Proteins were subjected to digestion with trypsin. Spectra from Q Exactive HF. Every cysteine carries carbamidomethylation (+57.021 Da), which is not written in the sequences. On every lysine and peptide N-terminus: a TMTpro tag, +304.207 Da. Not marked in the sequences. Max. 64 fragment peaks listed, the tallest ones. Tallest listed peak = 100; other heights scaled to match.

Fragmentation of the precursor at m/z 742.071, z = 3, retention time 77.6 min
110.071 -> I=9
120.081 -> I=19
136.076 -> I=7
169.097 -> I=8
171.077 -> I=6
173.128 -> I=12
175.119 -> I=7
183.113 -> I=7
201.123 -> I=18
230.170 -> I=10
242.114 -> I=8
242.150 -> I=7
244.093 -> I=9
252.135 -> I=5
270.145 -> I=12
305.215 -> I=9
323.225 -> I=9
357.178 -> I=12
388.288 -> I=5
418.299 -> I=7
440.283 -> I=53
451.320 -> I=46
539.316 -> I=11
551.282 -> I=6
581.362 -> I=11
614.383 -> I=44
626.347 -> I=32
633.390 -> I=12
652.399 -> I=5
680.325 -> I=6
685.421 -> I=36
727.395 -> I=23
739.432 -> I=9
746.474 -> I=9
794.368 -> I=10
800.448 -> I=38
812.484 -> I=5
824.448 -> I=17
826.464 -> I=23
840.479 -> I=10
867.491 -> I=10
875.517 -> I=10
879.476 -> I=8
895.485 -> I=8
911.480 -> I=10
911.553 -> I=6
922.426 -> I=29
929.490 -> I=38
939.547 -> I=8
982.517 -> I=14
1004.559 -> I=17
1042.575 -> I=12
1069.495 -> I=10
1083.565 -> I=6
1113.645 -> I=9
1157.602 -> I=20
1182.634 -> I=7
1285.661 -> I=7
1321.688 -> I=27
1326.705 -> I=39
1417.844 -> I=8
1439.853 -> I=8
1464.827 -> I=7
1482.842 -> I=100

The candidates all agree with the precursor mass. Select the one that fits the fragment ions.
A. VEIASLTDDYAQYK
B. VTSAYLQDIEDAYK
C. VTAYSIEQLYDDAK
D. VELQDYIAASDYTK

Answer B: VTSAYLQDIEDAYK. b and y ion matches: 2 for A, 11 for B, 5 for C and 1 for D.

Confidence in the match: 0.99
Annotated peaks: y1 = 451.320; y2 = 614.383; y3 = 685.421; y4 = 800.448; y5 = 929.490; y6 = 1042.575; y7 = 1157.602; y8 = 1285.661; b5 = 826.464; b6 = 939.547; b8 = 1182.634; y5-H2O = 911.480; a6 = 911.553; LQD internal = 357.178; immonium Y = 136.076; whole tag = 305.215